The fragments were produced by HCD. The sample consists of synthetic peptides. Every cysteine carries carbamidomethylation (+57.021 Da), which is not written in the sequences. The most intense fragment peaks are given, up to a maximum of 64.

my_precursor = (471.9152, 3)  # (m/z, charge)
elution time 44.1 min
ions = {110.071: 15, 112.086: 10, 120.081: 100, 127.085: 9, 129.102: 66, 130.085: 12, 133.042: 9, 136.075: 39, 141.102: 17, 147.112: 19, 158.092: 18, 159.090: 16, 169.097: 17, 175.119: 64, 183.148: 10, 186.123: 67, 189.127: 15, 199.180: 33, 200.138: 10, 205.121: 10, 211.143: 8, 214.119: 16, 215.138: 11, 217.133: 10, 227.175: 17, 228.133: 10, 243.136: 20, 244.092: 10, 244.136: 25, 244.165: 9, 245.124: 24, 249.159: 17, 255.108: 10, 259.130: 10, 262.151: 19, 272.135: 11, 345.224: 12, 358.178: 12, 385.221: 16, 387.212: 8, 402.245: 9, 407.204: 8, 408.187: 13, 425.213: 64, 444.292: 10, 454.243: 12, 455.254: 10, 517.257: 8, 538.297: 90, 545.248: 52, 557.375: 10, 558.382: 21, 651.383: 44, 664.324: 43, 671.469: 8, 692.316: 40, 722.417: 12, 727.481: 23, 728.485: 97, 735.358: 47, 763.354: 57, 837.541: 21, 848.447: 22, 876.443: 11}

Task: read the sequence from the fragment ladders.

Precursor record: m/z 471.9152 | charge 3+ | neutral mass 1412.724 Da.

y ions: C-terminus first, starting mass water plus a proton (19.018):
y1 175.119: +156.101 = R
y2 262.151: +87.032 = S
y3 425.213: +163.062 = Y
y4 538.297: +113.084 = L/I
y5 651.383: +113.086 = L/I
y6 722.417: +71.034 = A
What is left from the last y ion to MH+: 691.31 = unidentified residues

b fragments, read from the N-terminus, starting with one proton (1.007):
b2 272.135: +271.128 = maybe D + R; order not shown
b3 385.221: +113.086 = L/I
b4 545.248: +160.027 = C(+57.02)
b5 692.316: +147.068 = F
b6 763.354: +71.038 = A
b7 876.443: +113.089 = L/I

Partial sequence: <271.128>LCFALLYSR. L stands for leucine or isoleucine, which have the same mass.

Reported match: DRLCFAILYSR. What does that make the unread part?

DR accounts for the 271.128 gap (calc. 271.128).
The whole peptide comes to 1412.723 Da, against 1412.724 measured.

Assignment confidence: 0.99
Peak assignments:
mz,ion
112.09,imm R-NH3
120.08,imm F
133.04,imm C(cam)
136.08,imm Y
158.09,y1-NH3
175.12,y1
199.18,internal IL-CO
227.18,internal IL
245.12,y2-NH3
255.11,b2-NH3
262.15,y2
272.14,b2
385.22,b3
407.20,y3-H2O
408.19,y3-NH3
425.21,y3
517.26,a4
538.30,y4
545.25,b4
651.38,y5
664.32,a5
692.32,b5
722.42,y6
735.36,a6
763.35,b6
848.45,a7
876.44,b7